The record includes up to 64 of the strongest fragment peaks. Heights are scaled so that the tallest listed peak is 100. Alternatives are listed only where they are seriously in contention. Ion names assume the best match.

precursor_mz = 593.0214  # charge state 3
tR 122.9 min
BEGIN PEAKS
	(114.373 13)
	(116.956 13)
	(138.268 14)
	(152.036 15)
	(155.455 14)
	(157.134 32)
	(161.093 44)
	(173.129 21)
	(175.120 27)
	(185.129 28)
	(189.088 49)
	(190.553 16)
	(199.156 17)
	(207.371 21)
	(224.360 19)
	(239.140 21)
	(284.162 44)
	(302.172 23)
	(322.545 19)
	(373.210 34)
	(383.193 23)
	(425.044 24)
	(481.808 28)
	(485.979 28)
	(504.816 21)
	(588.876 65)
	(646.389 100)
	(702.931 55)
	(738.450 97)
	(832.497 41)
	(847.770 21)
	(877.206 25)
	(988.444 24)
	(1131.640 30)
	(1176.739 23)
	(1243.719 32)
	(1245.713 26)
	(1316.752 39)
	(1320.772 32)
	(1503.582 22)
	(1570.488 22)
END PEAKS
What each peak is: 175.120 [y1 +R] | 481.808 [y5^2] | 1176.739 [y7 +TI] | 588.876 [y7^2] | 646.389 [y8^2 +D] | 702.931 [y9^2 +I] | 738.450 [y10^2 +A] | 189.088 [b2 +TS] | 302.172 [b3 +I] | 373.210 [b4 +A] | 832.497 [y4-NH3] | 284.162 [b3-H2O] | 161.093 [a2] | 157.134 [internal IA-CO] | 185.129 [internal IA]
Possible identities:
- TSIAIDTIINQK(tmtpro)R (0.99)
PTMs: a TMTpro tag on K12; Precursor mass error: -0.3 ppm; Cleavages seen: 7 of 12; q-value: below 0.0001; Protein match: ATP synthase F(1) complex subunit alpha, mitochondrial (Atp5f1a, Q03265); Taxon: Mus musculus; Precursor neutral mass: 1776.042 Da

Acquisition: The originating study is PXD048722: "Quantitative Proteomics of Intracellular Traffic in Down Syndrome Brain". The sample was taken from Mus musculus. The study asks whether chronic fluoxetine treatment in young adulthood changes the synaptic proteome of the cerebral cortex in the Ts65Dn Down syndrome mouse model compared with euploid littermates. Male trisomic and euploid mice received fluoxetine or water from 28 to 88 days of age (4 per group), and synaptic fractions were compared by multiplexed quantitative proteomics. Sample conditions: strain: Ts65Dn x B6C3F1 offspring; material: cerebral cortex synaptic fraction; extract: Triton-insoluble synaptic fraction. The sample was digested using trypsin. Acquisition was done on Orbitrap Fusion.